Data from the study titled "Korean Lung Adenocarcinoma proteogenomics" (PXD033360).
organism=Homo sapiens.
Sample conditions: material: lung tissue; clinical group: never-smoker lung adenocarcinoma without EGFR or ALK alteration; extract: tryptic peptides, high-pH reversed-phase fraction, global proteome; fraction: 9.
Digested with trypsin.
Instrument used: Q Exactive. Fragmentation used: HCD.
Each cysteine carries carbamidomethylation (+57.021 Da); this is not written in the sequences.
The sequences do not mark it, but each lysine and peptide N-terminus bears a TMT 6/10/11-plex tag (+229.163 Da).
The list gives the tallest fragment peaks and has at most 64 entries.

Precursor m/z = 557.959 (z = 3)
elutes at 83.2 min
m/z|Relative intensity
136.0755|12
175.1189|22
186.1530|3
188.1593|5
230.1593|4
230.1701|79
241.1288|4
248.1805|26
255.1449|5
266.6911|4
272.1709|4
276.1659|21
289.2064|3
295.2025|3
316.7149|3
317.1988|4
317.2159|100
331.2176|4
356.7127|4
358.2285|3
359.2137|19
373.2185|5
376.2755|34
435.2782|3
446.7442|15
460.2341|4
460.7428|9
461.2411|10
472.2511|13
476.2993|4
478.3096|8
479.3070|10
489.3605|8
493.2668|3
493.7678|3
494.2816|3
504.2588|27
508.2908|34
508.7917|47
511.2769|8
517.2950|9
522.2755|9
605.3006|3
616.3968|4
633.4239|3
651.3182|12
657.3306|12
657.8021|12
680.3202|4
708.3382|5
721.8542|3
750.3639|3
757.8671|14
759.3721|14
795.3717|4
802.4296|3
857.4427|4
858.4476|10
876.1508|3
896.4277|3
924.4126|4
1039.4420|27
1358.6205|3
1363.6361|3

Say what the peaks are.
y1 +K: 376.28
y2²⁺ +R: 266.69
y3 +T: 633.42
y3²⁺: 317.22
y7²⁺: 511.28
y9²⁺ +YE: 657.33
b1 +E: 359.21
b2 +Y: 522.28
b3 +E: 651.32
b4 +G: 708.34
b5 +S: 795.37
b6 +E: 924.41
b7 +D: 1039.44
y3-NH3: 616.40
a1: 331.22
a2: 494.28
imm Y: 136.08
cleaved tag: 230.17

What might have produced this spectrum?
EYEGSEDTRK
Confidence in the match: very strong

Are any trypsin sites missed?
1 found, after R9.

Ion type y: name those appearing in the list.
y1, y2, y3, y7 and y9.

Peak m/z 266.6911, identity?
m/z 266.6911: y2²⁺, the last 2 residues (RK), charge 2+.

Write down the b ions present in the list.
b1, b2, b3, b4, b5, b6 and b7.